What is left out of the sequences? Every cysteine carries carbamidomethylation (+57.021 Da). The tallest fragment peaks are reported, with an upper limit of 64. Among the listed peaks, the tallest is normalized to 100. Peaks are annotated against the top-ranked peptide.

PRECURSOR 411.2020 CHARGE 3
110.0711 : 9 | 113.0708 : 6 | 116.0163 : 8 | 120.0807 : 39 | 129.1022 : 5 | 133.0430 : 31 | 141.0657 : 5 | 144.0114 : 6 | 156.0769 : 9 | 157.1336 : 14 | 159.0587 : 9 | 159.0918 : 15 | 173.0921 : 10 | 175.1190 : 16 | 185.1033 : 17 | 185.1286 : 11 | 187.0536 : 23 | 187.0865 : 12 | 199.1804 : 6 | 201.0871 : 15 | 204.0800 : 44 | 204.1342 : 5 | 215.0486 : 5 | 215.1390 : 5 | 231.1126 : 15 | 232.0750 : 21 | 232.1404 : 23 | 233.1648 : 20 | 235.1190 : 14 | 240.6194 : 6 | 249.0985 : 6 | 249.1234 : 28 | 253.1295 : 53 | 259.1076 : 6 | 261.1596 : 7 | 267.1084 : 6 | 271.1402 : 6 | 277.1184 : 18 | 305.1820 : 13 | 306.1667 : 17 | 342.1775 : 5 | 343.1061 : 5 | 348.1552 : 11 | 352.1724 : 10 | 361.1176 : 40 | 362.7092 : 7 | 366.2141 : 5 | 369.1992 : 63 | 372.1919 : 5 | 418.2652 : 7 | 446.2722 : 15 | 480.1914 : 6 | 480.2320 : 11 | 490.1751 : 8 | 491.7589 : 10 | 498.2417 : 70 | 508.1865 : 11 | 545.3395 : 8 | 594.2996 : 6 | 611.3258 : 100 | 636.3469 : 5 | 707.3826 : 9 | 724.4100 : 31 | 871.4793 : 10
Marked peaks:
- y1, 175.1190
- y2, 232.1404
- y3, 369.1992
- y3(2+), 185.1033
- y4, 498.2417
- y5, 611.3258
- y5(2+), 306.1667
- y6, 724.4100
- y6(2+), 362.7092
- y7, 871.4793
- b2, 232.0750
- b3, 361.1176
- b4, 508.1865
- y3-NH3, 352.1724
- y4-H2O, 480.2320
- y4-H2O(2+), 240.6194
- y5-NH3, 594.2996
- y6-NH3, 707.3826
- y8-H2O(2+), 491.7589
- b3-H2O, 343.1061
- b4-H2O, 490.1751
- a1, 133.0430
- a2, 204.0800
- a4, 480.1914
- int(AE-CO), 173.0921
- int(AE), 201.0871
- int(FI-CO), 233.1648
- int(EH-H2O), 249.0985
- int(EF-CO), 249.1234
- int(EF-H2O), 259.1076
- int(FI), 261.1596
- int(EH), 267.1084
- int(EF), 277.1184
- int(AEF), 348.1552
- imm H, 110.0711
- imm F, 120.0807
Proposed sequence: CAEFILEHGR
Posterior probability: 0.99
Calculated monoisotopic mass: 1230.5815 Da | Mass error: +2.1 ppm | Matched intensity: 72% | Bond coverage: 8 of 9 | Protein match: Rho GTPase-activating protein 25 (ARHGAP25, P42331) | Residues: 183-192 | Taxon: Homo sapiens | Observed mass: 1230.584 Da

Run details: Species sampled: Homo sapiens. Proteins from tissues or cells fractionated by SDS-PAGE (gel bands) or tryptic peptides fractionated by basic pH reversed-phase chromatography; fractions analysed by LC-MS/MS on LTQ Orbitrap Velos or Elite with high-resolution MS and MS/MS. Sample conditions: clinical group: histologically normal; time: adult; material: B cells; extract: basic reversed-phase peptide fractionation; method: basic reversed-phase fractionation, LTQ Orbitrap Elite; fraction: 06. Digestion was done with trypsin. MS2 fragmentation method: HCD.